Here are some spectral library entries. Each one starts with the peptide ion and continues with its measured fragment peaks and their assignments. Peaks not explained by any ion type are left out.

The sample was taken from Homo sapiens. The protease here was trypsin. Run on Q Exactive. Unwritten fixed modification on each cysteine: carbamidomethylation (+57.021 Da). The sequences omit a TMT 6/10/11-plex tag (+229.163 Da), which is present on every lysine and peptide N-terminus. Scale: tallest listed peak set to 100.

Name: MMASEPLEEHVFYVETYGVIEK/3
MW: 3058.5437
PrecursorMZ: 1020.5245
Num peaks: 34
110.071 100 H immonium
209.140 9 HV-CO internal
211.144 6 PL internal
230.170 78 cleaved tag
237.134 7 HV internal
267.109 12 EH internal
311.140 6 FY internal
333.212 7 a1
340.186 16 EPL internal
361.211 18 b1
376.276 49 y1
464.256 5 a2
469.228 8 EPLE internal
492.251 19 b2
505.318 24 y2
563.287 20 b3
606.286 7 PLEEH internal
618.401 23 y3
632.308 6 b4-H2O
650.322 14 b4
751.366 13 a5
774.492 21 y5
779.363 85 b5
876.416 11 b6
937.557 11 y6
989.501 19 b7
1038.602 8 y7
1118.544 31 b8
1167.651 11 y8
1247.586 48 b9
1356.657 10 a10
1384.643 30 b10
1429.768 5 y10
1483.712 12 b11
Match probability: 0.99

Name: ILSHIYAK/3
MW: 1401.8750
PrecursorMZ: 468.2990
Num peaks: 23
110.071 92 H immonium
136.076 10 Y immonium
197.103 3 SH-CO internal
225.098 1 SH internal
230.170 34 cleaved tag
315.260 13 a1
338.182 2 LSH internal
343.254 28 b1
376.276 29 y1
428.344 4 a2
447.313 44 y2
456.338 40 b2
515.375 11 a3
525.360 31 b3-H2O
543.370 100 b3
592.365 1 y3-H2O
610.376 64 y3
652.434 38 a4
662.419 12 b4-H2O
680.429 30 b4
723.461 10 y4
765.520 1 a5
793.515 2 b5
Match probability: 0.99

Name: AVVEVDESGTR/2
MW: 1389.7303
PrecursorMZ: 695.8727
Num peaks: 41
102.055 6 E immonium
112.087 5 R-NH3 immonium
158.092 19 y1-NH3
175.119 52 y1
201.123 4 VE-CO internal
215.103 5 VD internal
229.119 5 VE internal
230.170 83 cleaved tag
245.077 9 DE internal
259.140 11 y2-NH3
273.212 34 a1
276.167 4 y2
301.207 75 b1
316.161 12 y3-NH3
326.135 4 EVD-H2O internal
328.187 5 VVE internal
333.188 7 y3
344.145 5 EVD internal
372.281 23 a2
400.276 62 b2
403.194 9 y4-NH3
420.220 50 y4
471.349 8 a3
499.344 35 b3
531.252 12 y5-H2O
549.263 100 y5
600.392 10 a4
628.387 78 b4
647.263 6 y6-NH3
664.290 11 y6
699.461 4 a5
727.455 23 b5
763.359 31 y7
842.482 67 b6
892.401 21 y8
943.530 6 a7
971.525 19 b7
991.470 39 y9
1058.556 7 b8
1090.538 34 y10
1115.580 7 b9
Match probability: 0.99

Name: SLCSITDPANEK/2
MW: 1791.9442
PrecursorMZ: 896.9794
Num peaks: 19
230.170 79 cleaved tag
289.207 5 a1
317.202 30 b1
376.275 35 y1
402.290 9 a2
430.287 18 b2
505.318 9 y2
562.320 9 a3
590.319 16 b3
619.361 11 y3
649.355 10 a4
677.350 25 b4
762.436 12 a5
787.452 100 y5
790.429 15 b5
891.477 3 b6
1003.521 4 y7
1006.510 60 b7
1116.602 3 y8
Match probability: 0.99